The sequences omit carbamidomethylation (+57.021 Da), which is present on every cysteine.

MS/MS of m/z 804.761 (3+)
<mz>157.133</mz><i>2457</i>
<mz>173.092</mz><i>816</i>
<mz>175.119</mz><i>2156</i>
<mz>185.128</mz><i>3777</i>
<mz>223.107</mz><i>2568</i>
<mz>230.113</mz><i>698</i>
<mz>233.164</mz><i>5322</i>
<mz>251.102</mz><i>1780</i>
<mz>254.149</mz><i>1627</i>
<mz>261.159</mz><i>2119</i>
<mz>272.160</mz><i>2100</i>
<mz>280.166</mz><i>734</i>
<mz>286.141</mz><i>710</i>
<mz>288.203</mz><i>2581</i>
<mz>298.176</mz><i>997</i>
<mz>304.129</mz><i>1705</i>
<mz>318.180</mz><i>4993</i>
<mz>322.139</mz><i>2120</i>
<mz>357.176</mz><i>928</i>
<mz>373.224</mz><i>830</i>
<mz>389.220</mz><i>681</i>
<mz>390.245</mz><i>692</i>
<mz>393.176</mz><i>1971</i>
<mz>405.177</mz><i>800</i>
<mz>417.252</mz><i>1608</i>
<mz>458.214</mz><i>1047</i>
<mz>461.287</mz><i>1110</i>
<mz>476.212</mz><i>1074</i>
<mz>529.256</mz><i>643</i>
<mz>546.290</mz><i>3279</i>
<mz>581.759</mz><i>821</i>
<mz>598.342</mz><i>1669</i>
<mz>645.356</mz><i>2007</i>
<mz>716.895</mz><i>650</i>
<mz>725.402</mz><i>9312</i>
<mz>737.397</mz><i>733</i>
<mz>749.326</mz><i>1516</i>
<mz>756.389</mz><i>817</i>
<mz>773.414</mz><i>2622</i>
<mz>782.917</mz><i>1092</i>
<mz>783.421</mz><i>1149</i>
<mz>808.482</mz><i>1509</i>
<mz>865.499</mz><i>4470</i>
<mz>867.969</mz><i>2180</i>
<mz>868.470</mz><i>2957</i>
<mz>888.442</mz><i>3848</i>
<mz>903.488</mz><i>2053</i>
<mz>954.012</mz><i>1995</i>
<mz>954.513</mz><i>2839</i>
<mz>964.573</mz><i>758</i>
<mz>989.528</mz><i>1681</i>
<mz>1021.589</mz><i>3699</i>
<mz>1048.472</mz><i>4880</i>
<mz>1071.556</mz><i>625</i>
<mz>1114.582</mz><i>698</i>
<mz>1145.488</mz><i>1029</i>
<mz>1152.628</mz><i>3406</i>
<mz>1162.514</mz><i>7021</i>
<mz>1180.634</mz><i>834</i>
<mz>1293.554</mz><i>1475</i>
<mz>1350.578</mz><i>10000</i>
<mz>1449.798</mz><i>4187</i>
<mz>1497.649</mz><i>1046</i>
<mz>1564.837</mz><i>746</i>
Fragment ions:
390.245 y3 +SRK
461.287 y4 +A
598.342 y5 +H
808.482 y7 +PI
865.499 y8 +G
964.573 y9 +V
1021.589 y10 +G
1152.628 y11 +M
1449.798 y14 +PSI
725.402 y14²⁺
1564.837 y15 +D
782.917 y15²⁺
867.969 y17²⁺ +GL
903.488 y18²⁺ +A
954.012 y19²⁺ +T
989.528 y20²⁺ +A
1114.582 y22²⁺ +SY
185.128 b2 +IA
272.160 b3 +S
716.895 y14-NH3²⁺
254.149 b3-H2O
157.133 a2
230.113 internal TAG
280.166 internal PSI-H2O
286.141 internal GLD
298.176 internal PSI
304.129 internal ASY-H2O
322.139 internal ASY
357.176 internal AGLD
393.176 internal ASYA
783.421 y15²⁺ isotope
868.470 y17²⁺ isotope
954.513 y19²⁺ isotope
Ranked matches:
1) IASYATAGLDPSIMGVGPIHASRK (high, 99%)
Mods: none
Chemical formula: C106H174N30O32S
Calculated monoisotopic mass: 2411.2631 Da
Explained intensity: 49%
Bonds covered: 16 of 23
Protein match: Acetyl-CoA acetyltransferase (phbA, Q5LXA8)
Measured neutral mass: 2411.261 Da
Residues whose order the peaks leave open: I1-A2, G8-L9, P11-I13, P18-I19, S22-K24

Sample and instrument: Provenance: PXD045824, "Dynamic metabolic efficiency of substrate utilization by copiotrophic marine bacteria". Organisms in this study: Alteromonas macleodii and Ruegeria pomeroyi DSS-3. Conditions of this sample: strain: DSS-3; material: cells; medium: acetate. Proteolysis was carried out with trypsin. The experiment used Orbitrap Fusion as its mass spectrometer.